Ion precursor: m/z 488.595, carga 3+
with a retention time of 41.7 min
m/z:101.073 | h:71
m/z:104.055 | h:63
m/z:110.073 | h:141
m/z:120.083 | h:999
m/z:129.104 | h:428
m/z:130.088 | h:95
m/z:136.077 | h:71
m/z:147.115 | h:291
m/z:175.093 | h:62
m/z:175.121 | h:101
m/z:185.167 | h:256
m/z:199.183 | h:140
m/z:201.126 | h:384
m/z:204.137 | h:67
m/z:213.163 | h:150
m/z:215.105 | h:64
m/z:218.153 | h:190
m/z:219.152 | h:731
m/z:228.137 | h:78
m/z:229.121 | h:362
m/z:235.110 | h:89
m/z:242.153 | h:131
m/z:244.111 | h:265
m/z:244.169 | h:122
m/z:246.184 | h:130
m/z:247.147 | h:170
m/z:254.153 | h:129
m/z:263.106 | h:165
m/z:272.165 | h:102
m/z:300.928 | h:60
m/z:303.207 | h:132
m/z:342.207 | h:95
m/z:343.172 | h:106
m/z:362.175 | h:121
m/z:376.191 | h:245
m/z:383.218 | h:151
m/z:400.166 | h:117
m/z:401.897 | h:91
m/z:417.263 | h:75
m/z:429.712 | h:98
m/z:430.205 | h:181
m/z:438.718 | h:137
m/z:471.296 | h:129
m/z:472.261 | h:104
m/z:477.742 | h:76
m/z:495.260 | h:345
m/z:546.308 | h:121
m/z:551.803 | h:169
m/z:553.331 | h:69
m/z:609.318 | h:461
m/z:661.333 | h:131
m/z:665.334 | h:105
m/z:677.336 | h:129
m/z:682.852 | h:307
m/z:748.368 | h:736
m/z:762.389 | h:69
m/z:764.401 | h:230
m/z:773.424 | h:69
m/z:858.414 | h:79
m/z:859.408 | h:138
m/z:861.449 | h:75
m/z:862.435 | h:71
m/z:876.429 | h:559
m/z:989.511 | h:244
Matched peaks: 147.12 y(1); 417.26 y(3); 546.31 y(4); 661.33 y(5); 748.37 y(6); 876.43 y(7); 438.72 y(7)^2; 989.51 y(8); 495.26 y(8)^2; 551.80 y(9)^2; 609.32 y(10)^2; 682.85 y(11)^2; 247.15 b(2); 362.18 b(3); 129.10 y(1)-H2O; 130.09 y(1)-NH3; 858.41 y(7)-H2O; 859.41 y(7)-NH3; 429.71 y(7)-H2O^2; 430.21 y(7)-NH3^2; 219.15 a(2); 201.13 int(DI-CO); 229.12 int(DI); 235.11 int(FD-CO); 242.15 int(IQ); 263.11 int(FD); 342.21 int(DII); 376.19 int(FDI); 101.07 imm(Q); 120.08 imm(F)
Peptide: VFDIIQSDENRK, 0.99
Formula: C63H102N18O22
Monoisotopic mass: 1462.7416 Da
Matched intensity: 68%
Bonds covered: 10 of 11
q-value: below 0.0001
From protein: Aspartokinase (KII88_07855, A0AB35G1L3)
Order not shown by the fragments: N10-R11

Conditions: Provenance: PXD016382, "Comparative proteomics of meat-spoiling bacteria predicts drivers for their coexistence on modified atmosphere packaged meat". Sample conditions: material: bacterial cells; medium: meat simulation medium; time: exponential growth phase. Protein digestion was performed with trypsin. The instrument in this experiment was Q Exactive HF-X; ions were fragmented by HCD.